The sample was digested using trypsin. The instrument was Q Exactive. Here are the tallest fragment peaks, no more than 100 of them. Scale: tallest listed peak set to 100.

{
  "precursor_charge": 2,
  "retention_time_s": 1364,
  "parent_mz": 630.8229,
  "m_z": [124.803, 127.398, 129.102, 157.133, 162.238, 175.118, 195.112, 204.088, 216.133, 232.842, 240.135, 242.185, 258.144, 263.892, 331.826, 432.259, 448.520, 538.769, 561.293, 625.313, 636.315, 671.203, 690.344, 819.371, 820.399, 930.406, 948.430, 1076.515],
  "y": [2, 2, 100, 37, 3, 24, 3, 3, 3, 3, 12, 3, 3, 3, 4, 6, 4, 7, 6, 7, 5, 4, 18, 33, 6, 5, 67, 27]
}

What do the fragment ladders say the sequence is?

The uncharged mass of the precursor at m/z 630.8229 (2+) is 1259.631 Da.

y fragments, read from the C-terminus, starting with one water and one proton (19.018):
y1 175.118: +156.100 = R
y3 432.259: +257.141 = a gap that fits E + K, or R + T (order open)
y4 561.293: +129.034 = E
y5 690.344: +129.051 = E
y6 819.371: +129.027 = E
y7 948.430: +129.059 = E
y8 1076.515: +128.085 = K
Step from the last y ion to MH+: 184.12 = a gap that fits A + L/I (order open)

These steps get as far as [184.12]KEEEE[257.141]R, leaving the gaps open.

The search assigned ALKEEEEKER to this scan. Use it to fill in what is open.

184.12 = AL (calculated 184.121)
257.141 = KE (calculated 257.138)
The whole peptide comes to 1259.636 Da, against 1259.631 measured.

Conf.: firm, 99%
Fragment ions:
a2: 157.133
y1: 175.118
internal-KE-H2O: 240.135
internal-LK: 242.185
internal-KE: 258.144
y3: 432.259
y8++: 538.769
y4: 561.293
y5: 690.344
y6: 819.371
y7-H2O: 930.406
y7: 948.430
y8: 1076.515